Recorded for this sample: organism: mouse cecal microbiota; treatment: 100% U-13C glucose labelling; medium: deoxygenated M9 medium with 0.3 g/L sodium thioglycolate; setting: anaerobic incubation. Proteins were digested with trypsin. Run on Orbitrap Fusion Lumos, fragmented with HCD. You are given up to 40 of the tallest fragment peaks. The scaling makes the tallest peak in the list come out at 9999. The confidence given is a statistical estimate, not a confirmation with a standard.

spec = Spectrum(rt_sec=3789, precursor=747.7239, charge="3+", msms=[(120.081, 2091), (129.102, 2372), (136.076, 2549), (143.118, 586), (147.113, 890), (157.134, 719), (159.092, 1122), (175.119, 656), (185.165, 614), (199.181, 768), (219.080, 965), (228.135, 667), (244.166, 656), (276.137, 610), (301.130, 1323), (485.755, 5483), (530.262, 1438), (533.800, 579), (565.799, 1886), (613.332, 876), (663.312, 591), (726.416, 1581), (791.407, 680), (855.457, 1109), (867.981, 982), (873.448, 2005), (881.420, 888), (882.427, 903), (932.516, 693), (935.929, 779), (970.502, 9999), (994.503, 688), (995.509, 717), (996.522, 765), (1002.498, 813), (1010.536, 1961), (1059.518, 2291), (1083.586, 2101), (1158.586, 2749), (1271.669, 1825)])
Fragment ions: {"y1-H2O": 129.102, "y1": 147.113, "imm W": 159.092, "WN internal": 301.130, "y8²⁺": 485.755, "b9²⁺": 530.262, "b5": 613.332, "y5": 663.312, "b6": 726.416, "b7": 855.457, "y7": 873.448, "y8": 970.502, "b8": 1002.498, "b9": 1059.518, "y9": 1083.586, "b10": 1158.586, "b11": 1271.669}
Suggested sequence: LRDEVIEM[+15.9949]GVLPPISEWNK
Confidence: 99%
Molecular formula: C100H161N25O31S; Precursor error: -0.6 ppm; Matched intensity: 63%; Bonds covered: 10 of 18; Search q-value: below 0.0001; Order not shown by the fragments: L1-V5, P13-I14, S15-N18